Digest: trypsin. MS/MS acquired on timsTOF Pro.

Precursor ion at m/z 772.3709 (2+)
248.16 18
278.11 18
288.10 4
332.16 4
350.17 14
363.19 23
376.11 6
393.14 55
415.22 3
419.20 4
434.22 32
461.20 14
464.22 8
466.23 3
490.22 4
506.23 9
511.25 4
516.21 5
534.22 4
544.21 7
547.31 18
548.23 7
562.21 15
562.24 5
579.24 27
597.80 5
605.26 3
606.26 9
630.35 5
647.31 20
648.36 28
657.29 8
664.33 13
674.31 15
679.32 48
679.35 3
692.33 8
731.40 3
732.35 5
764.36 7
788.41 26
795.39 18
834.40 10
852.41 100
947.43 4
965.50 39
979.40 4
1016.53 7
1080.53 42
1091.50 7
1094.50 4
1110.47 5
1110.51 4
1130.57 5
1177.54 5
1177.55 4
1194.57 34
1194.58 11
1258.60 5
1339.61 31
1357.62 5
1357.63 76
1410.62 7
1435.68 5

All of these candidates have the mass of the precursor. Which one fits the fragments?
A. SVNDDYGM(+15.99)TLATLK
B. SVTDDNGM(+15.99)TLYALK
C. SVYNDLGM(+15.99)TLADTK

SVYNDLGM(+15.99)TLADTK (C).

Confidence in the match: secure
Annotation:
m/z 248.16: y2
m/z 363.19: y3
m/z 434.22: y4
m/z 547.31: y5
m/z 648.36: y6
m/z 795.39: y7
m/z 852.41: y8
m/z 965.50: y9
m/z 1080.53: y10
m/z 1194.57: y11
m/z 597.80: y11²⁺
m/z 1357.63: y12
m/z 679.32: y12²⁺
m/z 350.17: b3
m/z 464.22: b4
m/z 579.24: b5
m/z 692.33: b6
m/z 1110.51: b10
m/z 630.35: y6-H2O
m/z 731.40: y7-CH4SO
m/z 788.41: y8-CH4SO
m/z 834.40: y8-H2O
m/z 1016.53: y10-CH4SO
m/z 1130.57: y11-CH4SO
m/z 1177.54: y11-NH3
m/z 1339.61: y12-H2O
m/z 332.16: b3-H2O
m/z 562.21: b5-NH3
m/z 674.31: b6-H2O
m/z 393.14: internal-YND
m/z 419.20: internal-LGM(+15.99)T
m/z 506.23: internal-YNDL